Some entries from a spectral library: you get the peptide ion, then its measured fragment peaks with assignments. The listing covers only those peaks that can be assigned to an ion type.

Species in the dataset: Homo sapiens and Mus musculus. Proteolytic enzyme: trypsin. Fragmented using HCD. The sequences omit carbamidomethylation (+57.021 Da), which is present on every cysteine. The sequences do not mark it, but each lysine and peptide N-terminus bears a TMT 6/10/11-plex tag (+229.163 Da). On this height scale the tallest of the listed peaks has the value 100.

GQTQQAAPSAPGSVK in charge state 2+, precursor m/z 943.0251
1. 230.170   100% whole tag
2. 287.192   19% b_1
3. 376.275   68% y_1
4. 387.255   12% a_2
5. 415.250   28% b_2
6. 475.343   13% y_2
7. 516.298   20% b_3
8. 644.354   39% b_4
9. 716.449   92% y_5
10. 744.420   19% a_5
11. 772.415   61% b_5
12. 787.480   16% y_6
13. 815.451   18% a_6
14. 843.448   71% b_6
15. 914.486   58% b_7
16. 934.519   12% precursor-17^2
17. 935.014   17% precursor-17^2+i
18. 971.569   53% y_8
19. 972.571   57% y_8+i
20. 1042.614   21% y_9
Assignment confidence: highly likely